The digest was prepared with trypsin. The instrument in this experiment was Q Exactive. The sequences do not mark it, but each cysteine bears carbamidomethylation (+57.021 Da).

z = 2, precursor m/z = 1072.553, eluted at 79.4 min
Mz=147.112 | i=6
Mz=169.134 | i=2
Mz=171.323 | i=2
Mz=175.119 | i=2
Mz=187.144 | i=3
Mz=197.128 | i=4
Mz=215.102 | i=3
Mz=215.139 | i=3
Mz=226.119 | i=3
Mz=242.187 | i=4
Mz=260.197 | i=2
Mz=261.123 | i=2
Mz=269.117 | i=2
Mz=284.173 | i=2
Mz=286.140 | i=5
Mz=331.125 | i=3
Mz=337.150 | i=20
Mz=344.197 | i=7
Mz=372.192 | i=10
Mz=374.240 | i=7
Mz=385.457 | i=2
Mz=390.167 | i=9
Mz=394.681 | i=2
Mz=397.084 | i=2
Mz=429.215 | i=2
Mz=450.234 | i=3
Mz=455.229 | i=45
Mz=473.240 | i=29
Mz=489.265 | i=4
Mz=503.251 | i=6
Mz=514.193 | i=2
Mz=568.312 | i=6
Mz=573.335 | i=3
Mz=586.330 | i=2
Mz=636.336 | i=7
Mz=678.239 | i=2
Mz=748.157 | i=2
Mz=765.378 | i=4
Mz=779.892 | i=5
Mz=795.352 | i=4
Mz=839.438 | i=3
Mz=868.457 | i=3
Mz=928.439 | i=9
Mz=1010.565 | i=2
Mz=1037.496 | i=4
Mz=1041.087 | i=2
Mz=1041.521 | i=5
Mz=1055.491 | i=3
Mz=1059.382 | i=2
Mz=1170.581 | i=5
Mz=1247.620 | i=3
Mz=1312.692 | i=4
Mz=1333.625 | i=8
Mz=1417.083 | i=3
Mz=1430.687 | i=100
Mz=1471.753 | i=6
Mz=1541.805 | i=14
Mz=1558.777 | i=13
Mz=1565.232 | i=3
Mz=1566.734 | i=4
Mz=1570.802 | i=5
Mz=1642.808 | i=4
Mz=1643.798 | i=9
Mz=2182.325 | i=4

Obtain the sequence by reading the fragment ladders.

In neutral form, the 2+ precursor at m/z 1072.553 has a mass of 2143.091 Da.

Reading the y ions from the C-terminus, with water plus a proton (19.018) as the start:
y1 147.112: +128.094 = K
y2 260.197: +113.085 = L/I
y? 374.240: +114.043 = maybe N, or G + G
y? 489.265: +115.025 = D
y? 636.336: +147.071 = F
y? 765.378: +129.042 = E
y? 928.439: +163.061 = Y
y? 1041.521: +113.082 = L/I
y? 1170.581: +129.060 = E
y? 1333.625: +163.044 = Y
y? 1430.687: +97.062 = P
y? 1558.777: +128.090 = K
Gap from the last y ion to MH+: 585.32 = an open gap

Reading the b ions from the N-terminus, with a proton (1.007) as the start:
b? 372.192: +371.185 = an open gap
b? 473.240: +101.048 = T
b? 586.330: +113.090 = L/I

Combined: <gap 371.185>TLKPYELYEFD<gap 114.043>LK. These steps give only the mass of each gap. Mass does not tell L from I, so L stands for either.

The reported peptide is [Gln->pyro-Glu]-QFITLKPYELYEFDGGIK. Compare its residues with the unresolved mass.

371.185: [Gln->pyro-Glu]-QFI, 371.185 by calculation
114.043: GG, 114.043 by calculation
Whole peptide: calculated 2143.088 Da, measured 2143.091.

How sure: 0.99
Annotation:
1430.69  y12
455.23  b4-H2O
473.24  b4
1558.78  y13
372.19  b3
390.17  internal PYE
928.44  y8
1333.63  y11
374.24  y4
344.20  a3
636.34  y6
568.31  b5-H2O
503.25  internal PYEL
147.11  y1
1170.58  y10
779.89  y13++
1041.52  y9
765.38  y7
795.35  internal PYELYE
242.19  y2-H2O
489.27  y5
197.13  internal IT-H2O
215.14  internal IT
187.14  internal IT-CO
586.33  b5
260.20  y2
261.12  internal PY